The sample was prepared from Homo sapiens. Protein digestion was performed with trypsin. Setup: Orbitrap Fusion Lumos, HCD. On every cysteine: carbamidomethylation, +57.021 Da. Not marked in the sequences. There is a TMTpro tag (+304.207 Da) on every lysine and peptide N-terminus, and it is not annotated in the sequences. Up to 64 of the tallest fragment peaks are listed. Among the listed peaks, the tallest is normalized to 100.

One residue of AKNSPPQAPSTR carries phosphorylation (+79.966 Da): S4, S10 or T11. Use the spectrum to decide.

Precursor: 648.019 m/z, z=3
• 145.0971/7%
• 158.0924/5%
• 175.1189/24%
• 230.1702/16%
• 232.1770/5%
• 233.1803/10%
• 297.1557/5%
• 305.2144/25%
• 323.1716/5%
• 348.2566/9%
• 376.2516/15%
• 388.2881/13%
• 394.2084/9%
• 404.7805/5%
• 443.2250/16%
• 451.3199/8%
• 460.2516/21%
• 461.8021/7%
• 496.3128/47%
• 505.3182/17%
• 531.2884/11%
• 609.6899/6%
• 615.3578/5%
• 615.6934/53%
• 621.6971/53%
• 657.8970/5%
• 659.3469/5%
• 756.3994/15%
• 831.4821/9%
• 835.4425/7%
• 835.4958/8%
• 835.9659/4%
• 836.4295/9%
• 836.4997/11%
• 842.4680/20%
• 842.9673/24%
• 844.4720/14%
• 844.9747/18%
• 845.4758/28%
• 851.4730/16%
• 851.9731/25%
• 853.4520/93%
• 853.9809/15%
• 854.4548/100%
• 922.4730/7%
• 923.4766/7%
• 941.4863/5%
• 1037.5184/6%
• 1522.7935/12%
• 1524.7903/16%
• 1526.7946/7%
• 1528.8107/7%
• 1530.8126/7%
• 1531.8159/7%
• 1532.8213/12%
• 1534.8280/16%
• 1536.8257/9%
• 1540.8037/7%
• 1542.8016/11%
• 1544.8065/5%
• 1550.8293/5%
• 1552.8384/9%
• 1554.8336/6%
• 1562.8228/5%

Fits S4, not S10: y4 at 460.2516, y7 at 756.3994 and y8 at 853.4520. Placement on S4 fits y4 at 460.2516, y7 at 756.3994 and y8 at 853.4520; placement on T11 does not. It sits on S4: AKNS(+79.97)PPQAPSTR.

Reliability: confident, 99%
Identified fragments: y8 13C = 854.4548; y8 = 853.4520; b4-H3PO4²⁺ = 496.3128; intact tag = 305.2144; y1 = 175.1189; y4 = 460.2516; y4-NH3 = 443.2250; y7 = 756.3994; b1 = 376.2516; y5 = 531.2884; int(PPQA) = 394.2084; a1 = 348.2566; y8-NH3 = 836.4295; y8-H2O = 835.4425; y9-H3PO4 13C = 923.4766; b3²⁺ = 461.8021; y9-H3PO4 = 922.4730; b9-NH3 = 1562.8228; p-H3PO4³⁺ = 615.3578; b2²⁺ = 404.7805; int(PPQ) = 323.1716; y6 = 659.3469; int(PQA) = 297.1557; y1-NH3 = 158.0924